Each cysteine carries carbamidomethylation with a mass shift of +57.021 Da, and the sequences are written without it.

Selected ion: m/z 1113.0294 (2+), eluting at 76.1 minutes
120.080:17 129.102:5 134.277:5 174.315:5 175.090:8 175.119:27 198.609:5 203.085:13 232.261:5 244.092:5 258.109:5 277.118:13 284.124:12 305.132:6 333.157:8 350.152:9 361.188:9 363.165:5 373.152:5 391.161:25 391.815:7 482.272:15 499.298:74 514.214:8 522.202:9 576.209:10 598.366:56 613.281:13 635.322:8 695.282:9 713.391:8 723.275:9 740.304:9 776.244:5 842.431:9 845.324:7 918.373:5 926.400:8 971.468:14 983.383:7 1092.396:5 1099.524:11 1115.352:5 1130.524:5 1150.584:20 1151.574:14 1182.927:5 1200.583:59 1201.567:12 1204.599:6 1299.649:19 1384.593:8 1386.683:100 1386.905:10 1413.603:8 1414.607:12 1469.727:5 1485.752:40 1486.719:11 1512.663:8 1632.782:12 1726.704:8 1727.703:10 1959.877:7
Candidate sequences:
1. AMFENFVSVTQEEDVPQVR	0.99
PTMs: none
Chemical formula: C97H149N25O33S
Theoretical neutral mass: 2224.0470 Da
Precursor neutral mass: 2224.044 Da
Stretches of unproven order: A1-M2, E4-F6, P16-V18
Peak labels:
- Imm-F, 120.08
- a2, 175.09
- y1, 175.12
- b2, 203.09
- int(EN), 244.09
- int(QE), 258.11
- int(FE), 277.12
- b3, 350.15
- int(NFV), 361.19
- int(FEN-H2O), 373.15
- int(FEN), 391.16
- y4-NH3, 482.27
- y4, 499.30
- int(MFEN), 522.20
- b5-NH3, 576.21
- y5, 598.37
- y6, 713.39
- b6-NH3, 723.28
- b6, 740.30
- y7, 842.43
- b8, 926.40
- y8, 971.47
- y9, 1099.52
- y10, 1200.58
- y11, 1299.65
- y12, 1386.68
- y13, 1485.75
- b13, 1512.66

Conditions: Sample organism: Homo sapiens. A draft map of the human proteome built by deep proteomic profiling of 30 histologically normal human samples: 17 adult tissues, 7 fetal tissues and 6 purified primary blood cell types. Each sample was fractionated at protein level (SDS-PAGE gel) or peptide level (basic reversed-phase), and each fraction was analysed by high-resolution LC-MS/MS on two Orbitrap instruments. The sample: clinical group: histologically normal; time: adult; material: B cells; extract: basic reversed-phase peptide fractionation; method: basic reversed-phase fractionation, LTQ Orbitrap Elite; fraction: 13. Peptides were fragmented with HCD.